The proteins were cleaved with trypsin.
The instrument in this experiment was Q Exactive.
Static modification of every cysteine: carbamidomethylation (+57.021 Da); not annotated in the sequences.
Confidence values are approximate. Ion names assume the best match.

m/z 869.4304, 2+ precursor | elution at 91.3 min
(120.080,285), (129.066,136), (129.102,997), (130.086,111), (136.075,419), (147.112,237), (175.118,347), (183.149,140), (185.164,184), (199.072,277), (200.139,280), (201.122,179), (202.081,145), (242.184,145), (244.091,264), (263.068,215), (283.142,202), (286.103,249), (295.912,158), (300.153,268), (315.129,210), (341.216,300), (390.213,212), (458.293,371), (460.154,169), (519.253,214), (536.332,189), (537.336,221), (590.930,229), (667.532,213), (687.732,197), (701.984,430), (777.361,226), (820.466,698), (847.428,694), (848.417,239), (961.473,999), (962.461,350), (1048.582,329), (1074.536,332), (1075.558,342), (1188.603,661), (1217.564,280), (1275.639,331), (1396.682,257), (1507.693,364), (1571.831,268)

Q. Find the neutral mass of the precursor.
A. Taking the proton mass 1.00728 off the m/z and then multiplying by 2 gives 1736.846 Da.

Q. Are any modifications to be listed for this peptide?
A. Negative.

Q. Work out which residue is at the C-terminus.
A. It is arginine (R).

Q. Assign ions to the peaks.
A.
136.075: immonium Y
175.118: y1
300.153: b3
390.213: y3
519.253: y4
847.428: y7
961.473: y8
1074.536: y9
1188.603: y10
1275.639: y11

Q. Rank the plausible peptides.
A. ADLYSNLNSLQEQSR
Match probability: 0.90

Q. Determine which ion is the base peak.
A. The peak at m/z 961.473 belongs to y8, i.e. the last 8 residues (NSLQEQSR), charge 1+.